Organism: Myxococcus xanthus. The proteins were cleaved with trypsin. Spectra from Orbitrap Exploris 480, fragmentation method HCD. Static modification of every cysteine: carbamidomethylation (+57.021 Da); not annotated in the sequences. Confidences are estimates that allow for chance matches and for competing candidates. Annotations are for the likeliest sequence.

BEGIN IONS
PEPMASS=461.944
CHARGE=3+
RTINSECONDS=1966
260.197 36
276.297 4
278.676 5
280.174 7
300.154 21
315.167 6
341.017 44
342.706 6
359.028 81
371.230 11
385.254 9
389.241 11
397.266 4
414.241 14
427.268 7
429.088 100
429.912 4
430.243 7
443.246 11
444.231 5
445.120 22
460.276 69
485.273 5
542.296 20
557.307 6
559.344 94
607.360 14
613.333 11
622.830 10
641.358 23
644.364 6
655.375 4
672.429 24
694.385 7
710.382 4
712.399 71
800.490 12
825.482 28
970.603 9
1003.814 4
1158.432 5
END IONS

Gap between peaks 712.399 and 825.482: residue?
The difference is 113.083, which corresponds to leucine or isoleucine (L/I), residue mass 113.084.

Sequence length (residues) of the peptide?
The peptide is 14 residues long.

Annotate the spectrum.
y2 = 260.197, y5++ = 280.174, internal VAE = 300.154, internal DKA = 315.167, y3-H2O = 371.230, y3 = 389.241, b4 = 414.241, y4-NH3 = 443.246, y4 = 460.276, b5 = 485.273, y5 = 559.344, y12++ = 607.360, b7 = 641.358, y6 = 672.429, b8-H2O = 694.385, b8 = 712.399, y8 = 800.490, b9 = 825.482, y10 = 970.603

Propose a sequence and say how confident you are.
GIDKAVGAIVAELK
Confidence: confident
Other candidates: none close

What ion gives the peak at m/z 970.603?
The ion observed at m/z 970.603 is y10. It represents the last 10 residues (AVGAIVAELK), charge 1+.